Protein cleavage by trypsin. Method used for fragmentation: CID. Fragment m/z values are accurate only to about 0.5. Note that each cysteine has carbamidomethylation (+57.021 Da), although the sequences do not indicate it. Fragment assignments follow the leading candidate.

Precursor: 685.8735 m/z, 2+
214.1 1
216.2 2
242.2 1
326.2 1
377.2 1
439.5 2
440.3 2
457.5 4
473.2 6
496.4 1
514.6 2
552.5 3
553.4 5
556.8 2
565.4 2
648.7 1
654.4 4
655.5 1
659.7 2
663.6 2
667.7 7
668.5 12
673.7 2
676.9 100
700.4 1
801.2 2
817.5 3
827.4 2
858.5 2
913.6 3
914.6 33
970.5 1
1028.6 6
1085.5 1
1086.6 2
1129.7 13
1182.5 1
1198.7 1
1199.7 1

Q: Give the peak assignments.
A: 496.4 -> y4 | 553.4 -> y5 +G | 654.4 -> y6 +T | 817.5 -> y7 +Y | 914.6 -> y8 +P | 1028.6 -> y9 +N | 1129.7 -> y10 +T | 457.5 -> b4 | 326.2 -> b3-NH3 | 440.3 -> b4-NH3 | 1085.5 -> b10-H2O | 1198.7 -> b11-H2O | 676.9 -> prec-H2O(2+) | 655.5 -> y6+i

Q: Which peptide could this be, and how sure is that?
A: QITNPYTGEVIK(+8.01) (almost certain, 99%)

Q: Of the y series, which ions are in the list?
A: y4, y5, y6, y7, y8, y9 and y10.

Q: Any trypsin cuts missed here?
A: It has none.